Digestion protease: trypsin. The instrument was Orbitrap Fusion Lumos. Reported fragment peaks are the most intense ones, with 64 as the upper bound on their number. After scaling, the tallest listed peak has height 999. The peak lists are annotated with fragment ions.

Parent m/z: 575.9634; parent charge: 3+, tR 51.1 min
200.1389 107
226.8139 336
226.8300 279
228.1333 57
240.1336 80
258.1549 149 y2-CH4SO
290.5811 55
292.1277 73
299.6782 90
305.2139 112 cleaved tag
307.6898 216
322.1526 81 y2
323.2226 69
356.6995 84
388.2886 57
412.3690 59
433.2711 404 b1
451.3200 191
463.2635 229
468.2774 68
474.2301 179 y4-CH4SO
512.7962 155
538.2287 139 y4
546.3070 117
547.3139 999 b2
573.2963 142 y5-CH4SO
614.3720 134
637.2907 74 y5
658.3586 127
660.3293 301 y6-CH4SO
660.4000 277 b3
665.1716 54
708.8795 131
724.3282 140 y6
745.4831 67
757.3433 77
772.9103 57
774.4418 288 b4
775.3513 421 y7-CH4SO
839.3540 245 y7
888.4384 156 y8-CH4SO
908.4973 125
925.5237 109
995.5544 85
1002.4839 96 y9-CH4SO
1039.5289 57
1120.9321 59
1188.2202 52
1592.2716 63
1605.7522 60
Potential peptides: {"[TMTpro]-QNLNIDSVSEM[Oxidation]R": "99%"}
Formula: C64[13C]7H121N19[15N]2O26S
Bonds covered: 9 of 11
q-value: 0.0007
Measured neutral mass: 1724.868 Da